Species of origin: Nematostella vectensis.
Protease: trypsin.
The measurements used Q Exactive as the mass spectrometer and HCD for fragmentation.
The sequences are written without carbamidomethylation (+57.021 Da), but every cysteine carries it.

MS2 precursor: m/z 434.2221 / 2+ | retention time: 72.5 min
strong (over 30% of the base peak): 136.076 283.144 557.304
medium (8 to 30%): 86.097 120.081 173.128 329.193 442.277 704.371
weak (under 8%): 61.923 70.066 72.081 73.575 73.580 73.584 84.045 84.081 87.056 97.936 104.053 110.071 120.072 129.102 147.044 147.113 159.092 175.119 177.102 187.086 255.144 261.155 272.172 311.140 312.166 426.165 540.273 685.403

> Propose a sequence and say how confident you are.
YFDLGPR
How sure: 99%

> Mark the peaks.
| m/z | ion |
|---|---|
| 70.07 | P immonium |
| 86.10 | L/I immonium |
| 120.08 | F immonium |
| 136.08 | Y immonium |
| 175.12 | y_1 |
| 255.14 | y_2-NH3 |
| 272.17 | y_2 |
| 283.14 | a_2 |
| 311.14 | b_2 |
| 312.17 | y_3-NH3 |
| 329.19 | y_3 |
| 426.17 | b_3 |
| 442.28 | y_4 |
| 540.27 | y_5-NH3 |
| 557.30 | y_5 |
| 704.37 | y_6 |

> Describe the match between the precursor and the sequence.
The error is +1.1 ppm relative to the theoretical m/z of 434.2216.